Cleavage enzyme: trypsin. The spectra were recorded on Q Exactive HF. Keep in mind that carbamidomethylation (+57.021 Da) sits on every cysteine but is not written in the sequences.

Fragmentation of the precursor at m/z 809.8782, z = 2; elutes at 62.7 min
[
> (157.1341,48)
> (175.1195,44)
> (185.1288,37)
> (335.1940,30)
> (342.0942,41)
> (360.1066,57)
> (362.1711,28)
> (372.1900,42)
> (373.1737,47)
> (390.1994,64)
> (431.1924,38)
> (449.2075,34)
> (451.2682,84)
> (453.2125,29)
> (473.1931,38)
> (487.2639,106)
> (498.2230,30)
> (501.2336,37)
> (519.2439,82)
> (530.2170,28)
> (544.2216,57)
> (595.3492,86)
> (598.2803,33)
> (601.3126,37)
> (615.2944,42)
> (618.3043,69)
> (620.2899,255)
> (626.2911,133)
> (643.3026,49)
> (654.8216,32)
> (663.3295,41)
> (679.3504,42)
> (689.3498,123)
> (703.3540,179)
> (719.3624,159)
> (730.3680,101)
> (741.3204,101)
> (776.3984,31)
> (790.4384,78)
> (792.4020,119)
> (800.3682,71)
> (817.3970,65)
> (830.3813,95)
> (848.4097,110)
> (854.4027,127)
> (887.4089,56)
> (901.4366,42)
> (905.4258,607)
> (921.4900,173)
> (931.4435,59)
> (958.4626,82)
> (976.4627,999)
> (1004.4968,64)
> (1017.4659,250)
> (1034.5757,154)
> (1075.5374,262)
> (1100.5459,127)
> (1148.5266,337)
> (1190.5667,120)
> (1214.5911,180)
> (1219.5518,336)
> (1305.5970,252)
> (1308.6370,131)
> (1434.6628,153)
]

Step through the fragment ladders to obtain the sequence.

The neutral mass is 1617.742 Da for the 2+ precursor at m/z 809.8782.

Reading the y ions from the C-terminus, with water plus a proton (19.018) as the start:
y(n) 390.1994: +371.1816 = a stretch that the mass alone does not identify
y(n) 519.2439: +129.0445 = E
y(n) 620.2899: +101.0460 = T
y(n) 719.3624: +99.0725 = V
y(n) 848.4097: +129.0473 = E
y(n) 905.4258: +57.0161 = G
y(n) 976.4627: +71.0369 = A
y(n) 1075.5374: +99.0747 = V
y(n) 1190.5667: +115.0293 = D
y(n) 1305.5970: +115.0303 = D
The gap from the last y ion to the whole peptide (MH+) is 313.15, which corresponds to a stretch that the mass alone does not identify

Here is the b series, read from the N-terminus and starting from a proton (1.007):
b2 185.1288: +184.1215 = a gap that may be A + L/I (this step gives no order)
b(n) 544.2216: +359.0928 = a stretch that the mass alone does not identify
b(n) 643.3026: +99.0810 = V

Across the two ladders, b 185.1288 to the complement of y 1305.5970: 129.03 = E

Result: [184.1215 Da]EDDVAGEVTE[371.1816 Da], incomplete where a mass is shown.

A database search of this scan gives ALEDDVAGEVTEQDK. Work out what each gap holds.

184.1215: AL, 184.121 by calculation
371.1816: QDK, 371.180 by calculation
Its calculated mass is 1617.737 Da, and the precursor gives 1617.742.

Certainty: 99%
Peak assignments:
157.1341 a2
185.1288 b2
342.0942 internal-EDD-H2O
360.1066 internal-EDD
372.1900 y3-H2O
373.1737 y3-NH3
390.1994 y3
453.2125 y8 2+
473.1931 internal-LEDD
501.2336 y4-H2O
519.2439 y4
544.2216 b5
620.2899 y5
643.3026 b6
719.3624 y6
830.3813 y7-H2O
848.4097 y7
887.4089 y8-H2O
905.4258 y8
958.4626 y9-H2O
976.4627 y9
1075.5374 y10
1190.5667 y11
1305.5970 y12